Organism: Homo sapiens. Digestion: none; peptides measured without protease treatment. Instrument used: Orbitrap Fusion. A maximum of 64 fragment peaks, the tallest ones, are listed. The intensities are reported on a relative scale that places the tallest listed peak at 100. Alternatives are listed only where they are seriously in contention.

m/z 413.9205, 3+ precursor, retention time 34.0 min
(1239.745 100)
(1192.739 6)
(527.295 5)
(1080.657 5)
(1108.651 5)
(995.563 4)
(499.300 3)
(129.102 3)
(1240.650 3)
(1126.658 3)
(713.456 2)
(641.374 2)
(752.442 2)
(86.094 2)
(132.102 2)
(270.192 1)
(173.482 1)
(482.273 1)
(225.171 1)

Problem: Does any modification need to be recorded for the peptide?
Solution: Nope.

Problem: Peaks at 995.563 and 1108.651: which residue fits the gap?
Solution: gap=113.088; residue=leucine or isoleucine (L/I); residue mass=113.084

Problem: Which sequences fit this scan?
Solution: RLQEPKKDLI, 0.99

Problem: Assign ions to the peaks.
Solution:
ion	m/z
y1	132.102
b2	270.192
a4	499.300
b4	527.295
y6	713.456
b6	752.442
b8	995.563
a9	1080.657
b9	1108.651
parent	1239.745

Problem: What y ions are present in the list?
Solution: y1 and y6.

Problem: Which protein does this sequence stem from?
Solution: Phosphorylated adapter RNA export protein (PHAX, Q9H814), residues 237 to 246.

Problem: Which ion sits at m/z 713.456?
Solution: m/z 713.456 is labelled y6, which refers to the last 6 residues (PKKDLI), charge 1+.

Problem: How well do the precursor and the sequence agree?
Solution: Calc. m/z 413.9188, error +4.0 ppm.